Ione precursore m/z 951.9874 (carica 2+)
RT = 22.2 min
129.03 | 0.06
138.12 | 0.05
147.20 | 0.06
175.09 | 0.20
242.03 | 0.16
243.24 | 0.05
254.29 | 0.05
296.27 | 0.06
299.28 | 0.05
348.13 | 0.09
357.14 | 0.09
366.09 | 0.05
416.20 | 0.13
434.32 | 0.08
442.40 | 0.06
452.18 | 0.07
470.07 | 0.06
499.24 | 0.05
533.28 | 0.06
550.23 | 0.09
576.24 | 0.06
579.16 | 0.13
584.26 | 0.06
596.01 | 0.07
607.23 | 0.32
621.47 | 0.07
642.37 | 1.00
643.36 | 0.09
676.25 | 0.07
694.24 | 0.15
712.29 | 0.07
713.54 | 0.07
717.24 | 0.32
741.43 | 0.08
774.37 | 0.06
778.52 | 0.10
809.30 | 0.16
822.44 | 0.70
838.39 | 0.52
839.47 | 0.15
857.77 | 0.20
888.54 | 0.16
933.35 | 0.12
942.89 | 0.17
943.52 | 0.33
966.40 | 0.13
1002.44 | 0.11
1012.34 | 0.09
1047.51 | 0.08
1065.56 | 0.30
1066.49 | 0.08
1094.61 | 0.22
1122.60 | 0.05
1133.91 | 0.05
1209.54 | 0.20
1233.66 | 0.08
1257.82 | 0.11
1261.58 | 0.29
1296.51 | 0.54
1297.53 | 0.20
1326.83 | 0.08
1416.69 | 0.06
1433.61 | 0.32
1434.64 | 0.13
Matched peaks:
mz,ion
175.09,y1 +R
416.20,y3 +QL
642.37,y5 +PE
741.43,y6 +V
838.39,y7 +P
966.40,y8 +Q
1094.61,y9 +Q
1209.54,y10 +D
1296.51,y11 +S
1433.61,y12 +H
717.24,y12^2
774.37,y13^2 +L
822.44,y14^2 +P
857.77,y15^2 +A
357.14,b4
470.07,b5 +L
607.23,b6 +H
694.24,b7 +S
809.30,b8 +D
1065.56,b10 +QQ
533.28,b10^2
1261.58,b12 +PV
1416.69,y12-17
242.03,b3-18
452.18,b5-18
676.25,b7-18
1047.51,b10-18
579.16,a6
942.89,precursor-18^2
643.36,y5+i
839.47,y7+i
1066.49,b10+i
1297.53,y11+i
1434.64,y12+i
Plausible peptides:
- STAPLHSDQQPVPEQLR (99%)
PTMs: none | Elemental formula: C81H131N25O28 | Theoretical neutral mass: 1901.9595 Da | Error: +0.4 ppm | Share of listed intensity explained: 75% | Backbone bonds with an ion: 13 of 16 | Order taken from the database: S1-T2, P13-E14, Q15-L16

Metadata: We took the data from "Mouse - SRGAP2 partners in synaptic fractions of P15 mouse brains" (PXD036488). The sample was obtained from Mus musculus. Sample details: strain: Swiss; material: brain synaptic membrane fraction; time: postnatal day 15; extract: co-immunoprecipitation, on-bead tryptic digest. Cleaved with trypsin. How were the spectra acquired? On Orbitrap Fusion, using HCD. The fragment scans are low resolution (about ±0.5 m/z).